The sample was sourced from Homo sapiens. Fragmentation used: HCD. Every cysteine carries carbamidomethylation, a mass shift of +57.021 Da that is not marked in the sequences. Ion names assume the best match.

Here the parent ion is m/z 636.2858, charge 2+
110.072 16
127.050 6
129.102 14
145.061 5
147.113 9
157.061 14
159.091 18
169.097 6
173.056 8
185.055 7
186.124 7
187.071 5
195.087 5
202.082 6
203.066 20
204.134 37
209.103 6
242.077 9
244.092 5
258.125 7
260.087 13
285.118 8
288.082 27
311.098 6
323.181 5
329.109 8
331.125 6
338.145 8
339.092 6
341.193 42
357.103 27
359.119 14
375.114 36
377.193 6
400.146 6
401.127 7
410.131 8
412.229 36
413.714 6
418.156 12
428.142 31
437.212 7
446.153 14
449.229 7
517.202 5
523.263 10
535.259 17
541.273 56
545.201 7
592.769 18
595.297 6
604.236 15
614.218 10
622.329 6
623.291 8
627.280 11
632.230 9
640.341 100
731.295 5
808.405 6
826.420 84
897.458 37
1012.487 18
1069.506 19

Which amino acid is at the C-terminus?
K = lysine.

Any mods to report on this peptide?
Yes. Mods: deamidation on N2.

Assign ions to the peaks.
147.113 y1+, 204.134 y2+, 341.193 y3+, 412.229 y4+, 541.273 y5+, 640.341 y6+, 826.420 y7+, 413.714 y7++, 897.458 y8+, 449.229 y8++, 1012.487 y9+, 1069.506 y10+, 535.259 y10++, 592.769 y11++, 203.066 b2+, 260.087 b3+, 375.114 b4+, 446.153 b5+, 632.230 b6+, 731.295 b7+, 129.102 y1-H2O+, 186.124 y2-H2O+, 323.181 y3-H2O+, 523.263 y5-H2O+, 622.329 y6-H2O+, 808.405 y7-H2O+, 185.055 b2-H2O+, 242.077 b3-H2O+, 357.103 b4-H2O+, 428.142 b5-H2O+, 614.218 b6-H2O+, 418.156 a5+, 604.236 a6+, 627.280 parent-H2O++, 145.061 int N[Deamidated]G-CO, 173.056 int N[Deamidated]G, 187.071 int DA, 195.087 int HG, 209.103 int AH, 244.092 int GDA, 258.125 int AW, 288.082 int N[Deamidated]GD, 338.145 int EAH, 359.119 int N[Deamidated]GDA, 437.212 int VEAH, 110.072 imm H, 159.091 imm W

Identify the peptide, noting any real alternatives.
#1 SN[Deamidated]GDAWVEAHGK, 99%